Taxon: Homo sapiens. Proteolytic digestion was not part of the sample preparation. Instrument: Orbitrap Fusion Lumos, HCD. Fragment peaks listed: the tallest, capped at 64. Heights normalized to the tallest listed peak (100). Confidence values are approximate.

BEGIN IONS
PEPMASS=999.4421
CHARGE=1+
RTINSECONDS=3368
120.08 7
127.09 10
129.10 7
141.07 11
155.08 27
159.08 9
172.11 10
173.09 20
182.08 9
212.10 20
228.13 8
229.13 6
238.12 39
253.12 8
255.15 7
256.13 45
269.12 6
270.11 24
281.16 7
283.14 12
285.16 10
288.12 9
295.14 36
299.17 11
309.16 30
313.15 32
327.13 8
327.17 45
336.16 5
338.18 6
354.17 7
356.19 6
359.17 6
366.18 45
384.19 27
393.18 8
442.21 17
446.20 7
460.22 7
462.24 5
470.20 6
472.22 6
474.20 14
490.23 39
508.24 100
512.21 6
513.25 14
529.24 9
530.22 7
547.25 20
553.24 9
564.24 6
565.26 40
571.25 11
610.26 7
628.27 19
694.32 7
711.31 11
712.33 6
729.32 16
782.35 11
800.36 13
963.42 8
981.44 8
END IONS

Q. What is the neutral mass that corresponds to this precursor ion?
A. Applying (m/z − 1.00728) × 1 yields 998.435 Da.

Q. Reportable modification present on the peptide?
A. No.

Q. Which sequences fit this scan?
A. GTEFGPGTAY
Reliability: 99%
Runners-up: none

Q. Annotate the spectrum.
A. 182.08 is y1, 253.12 is y2, 354.17 is y3, 508.24 is y5, 565.26 is y6, 712.33 is y7, 159.08 is b2, 288.12 is b3, 336.16 is y3-H2O, 393.18 is y4-H2O, 490.23 is y5-H2O, 547.25 is y6-H2O, 694.32 is y7-H2O, 474.20 is b5-H2O, 571.25 is b6-H2O, 628.27 is b7-H2O, 729.32 is b8-H2O, 800.36 is b9-H2O, 981.44 is p-H2O, 212.10 is internal GPG, 238.12 is internal PGT-H2O, 256.13 is internal PGT, 313.15 is internal GPGT, 327.17 is internal PGTA, 359.17 is internal FGPG, 120.08 is Imm-F

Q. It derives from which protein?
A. Endophilin-B1 (SH3GLB1, Q9Y371), residues 105 to 114.

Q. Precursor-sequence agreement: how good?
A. The deviation from the calculated m/z of 999.4418 is +0.3 ppm.

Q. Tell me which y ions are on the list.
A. y1, y2, y3, y5, y6 and y7.

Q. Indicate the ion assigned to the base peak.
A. m/z 508.24 is y5: the last 5 residues (PGTAY), charge 1+.